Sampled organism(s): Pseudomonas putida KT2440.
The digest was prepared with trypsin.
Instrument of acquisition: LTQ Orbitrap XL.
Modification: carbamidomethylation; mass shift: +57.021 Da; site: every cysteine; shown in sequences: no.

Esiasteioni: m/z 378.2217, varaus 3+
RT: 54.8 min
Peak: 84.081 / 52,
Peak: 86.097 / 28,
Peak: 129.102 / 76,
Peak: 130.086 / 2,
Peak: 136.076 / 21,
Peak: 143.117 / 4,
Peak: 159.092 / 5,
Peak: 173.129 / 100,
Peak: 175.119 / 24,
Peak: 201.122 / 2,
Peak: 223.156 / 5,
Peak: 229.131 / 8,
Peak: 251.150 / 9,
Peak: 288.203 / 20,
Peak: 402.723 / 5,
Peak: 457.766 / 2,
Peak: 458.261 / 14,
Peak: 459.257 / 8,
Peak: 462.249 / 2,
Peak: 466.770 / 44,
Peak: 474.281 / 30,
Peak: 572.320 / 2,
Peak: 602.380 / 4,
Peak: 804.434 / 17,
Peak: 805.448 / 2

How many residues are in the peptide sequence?
It contains 9 residues.

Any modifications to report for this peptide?
No, none.

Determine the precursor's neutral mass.
It comes to 1131.643 Da, via (m/z − 1.00728) × 3.

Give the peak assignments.
- y1, 175.119
- y2, 288.203
- y3, 474.281
- y4, 602.380
- y6, 804.434
- y6++, 402.723
- y7++, 466.770
- b2, 201.122
- y3-NH3++, 229.131
- y7-H2O++, 457.766
- y7-NH3++, 458.261
- a2, 173.129
- int. KSDK, 459.257
- imm K-NH3, 84.081
- imm L/I, 86.097
- imm W, 159.092

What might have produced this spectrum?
{"SIKSDKWIR": "high"}

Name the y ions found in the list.
y1, y2, y3, y4, y6 and y7.